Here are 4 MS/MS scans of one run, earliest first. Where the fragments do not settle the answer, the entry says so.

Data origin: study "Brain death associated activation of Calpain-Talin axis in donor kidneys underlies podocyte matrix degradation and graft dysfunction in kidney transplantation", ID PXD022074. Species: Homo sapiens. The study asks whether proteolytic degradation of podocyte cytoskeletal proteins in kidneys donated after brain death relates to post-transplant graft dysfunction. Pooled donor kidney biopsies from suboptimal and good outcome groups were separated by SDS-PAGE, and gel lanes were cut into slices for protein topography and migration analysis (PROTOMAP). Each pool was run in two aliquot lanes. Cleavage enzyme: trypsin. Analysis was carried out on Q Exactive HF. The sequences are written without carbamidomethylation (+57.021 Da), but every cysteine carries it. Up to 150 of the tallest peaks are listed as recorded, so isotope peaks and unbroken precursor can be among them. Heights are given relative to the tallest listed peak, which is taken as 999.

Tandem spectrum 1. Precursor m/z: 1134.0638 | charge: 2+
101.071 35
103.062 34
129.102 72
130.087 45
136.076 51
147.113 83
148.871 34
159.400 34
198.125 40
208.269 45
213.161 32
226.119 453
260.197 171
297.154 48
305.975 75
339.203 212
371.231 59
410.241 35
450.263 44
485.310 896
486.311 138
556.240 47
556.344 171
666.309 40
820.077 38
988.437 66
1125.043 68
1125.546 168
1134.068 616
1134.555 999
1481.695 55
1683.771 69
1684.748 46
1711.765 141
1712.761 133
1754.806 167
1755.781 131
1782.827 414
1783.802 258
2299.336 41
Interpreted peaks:
147.11	y1 +K
260.20	y2 +I
485.31	y4 +PQ
556.34	y5 +A
556.24	b5
988.44	b8 +RFE
1711.77	b14
1782.83	b15 +A
129.10	y1-H2O
130.09	y1-NH3
371.23	y3-NH3
1125.04	precursor-H2O^2
1125.55	precursor-NH3^2
1134.07	precursor^2
198.13	PQ-CO internal
226.12	PQ internal
297.15	APQ internal
339.20	PQI internal
410.24	LAPQ internal
101.07	Imm-Q
136.08	Imm-Y
486.31	y4 isotope
1712.76	b14 isotope
Assignment: (ac)-GNDQVRFELSCYSLAPQIK
Confidence: long shot
Close rivals: -

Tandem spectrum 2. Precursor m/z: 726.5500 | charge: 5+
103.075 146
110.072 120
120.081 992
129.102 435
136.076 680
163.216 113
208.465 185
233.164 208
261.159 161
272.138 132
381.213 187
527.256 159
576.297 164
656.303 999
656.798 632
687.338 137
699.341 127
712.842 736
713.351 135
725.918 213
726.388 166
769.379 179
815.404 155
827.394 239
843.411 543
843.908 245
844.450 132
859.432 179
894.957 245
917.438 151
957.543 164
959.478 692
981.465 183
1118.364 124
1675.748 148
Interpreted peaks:
576.30	y5
843.41	y14^2
981.47	y16^2 +EF
272.14	b2 +RD
815.40	b7
527.26	b9^2 +HT
656.30	b11^2 +EE
712.84	b12^2 +I
769.38	b13^2 +L
129.10	y1-H2O
687.34	y6-NH3
233.16	FI-CO internal
261.16	FI internal
110.07	Imm-H
120.08	Imm-F
136.08	Imm-Y
843.91	y14^2 isotope
Assignment: RDPFIGEHTEEILEEFGFSREEIYQLNSDK with an M+1 precursor
Confidence: very likely
Close rivals: -
Calculated monoisotopic mass: 3626.7165 Da

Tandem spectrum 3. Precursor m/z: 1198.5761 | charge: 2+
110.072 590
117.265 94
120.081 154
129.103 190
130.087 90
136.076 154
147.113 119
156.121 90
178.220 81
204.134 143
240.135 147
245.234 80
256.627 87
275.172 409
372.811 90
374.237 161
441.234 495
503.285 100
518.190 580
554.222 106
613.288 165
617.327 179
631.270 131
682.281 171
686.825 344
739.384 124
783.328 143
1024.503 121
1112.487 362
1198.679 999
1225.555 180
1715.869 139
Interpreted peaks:
147.11	y1 +K
204.13	y2 +G
275.17	y3 +A
374.24	y4 +V
503.29	y5 +E
617.33	y6 +N
1024.50	y9 +MYL
554.22	b5
682.28	b6 +Q
783.33	b7 +T
1112.49	b10 +SLE
1225.56	b11 +L
613.29	b11^2
686.83	b12^2 +F
129.10	y1-H2O
130.09	y1-NH3
110.07	Imm-H
120.08	Imm-F
136.08	Imm-Y
Assignment: (ac)-DGTTHQTSLELFMYLNEVAGK
Confidence: toss-up
Close rivals: -

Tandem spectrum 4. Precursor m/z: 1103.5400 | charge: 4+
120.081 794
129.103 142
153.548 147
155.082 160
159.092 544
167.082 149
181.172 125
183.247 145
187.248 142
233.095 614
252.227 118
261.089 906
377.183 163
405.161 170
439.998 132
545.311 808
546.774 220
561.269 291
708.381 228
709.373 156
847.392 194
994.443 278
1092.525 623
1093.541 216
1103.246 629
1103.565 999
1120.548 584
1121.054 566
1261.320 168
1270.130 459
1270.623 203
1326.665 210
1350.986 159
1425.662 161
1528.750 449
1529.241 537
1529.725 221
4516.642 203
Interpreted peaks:
545.31	y5
708.38	y6 +Y
1092.53	y10
546.77	y10^2
1120.55	y20^2
1270.13	y22^2 +WL
1326.67	y23^2 +L
1528.75	y26^2 +PCF
261.09	b2 +EM
129.10	y1-H2O
233.10	a2
155.08	PG internal
405.16	FPC internal
120.08	Imm-F
159.09	Imm-W
1121.05	y20^2 isotope
1270.62	y22^2 isotope
1529.24	y26^2 isotope
Assignment: EMVPGSYGVSQAFPCFLWLGLCPHHIYGLPTGEYPGLMK with an M+2 precursor
Confidence: toss-up
Close rivals: -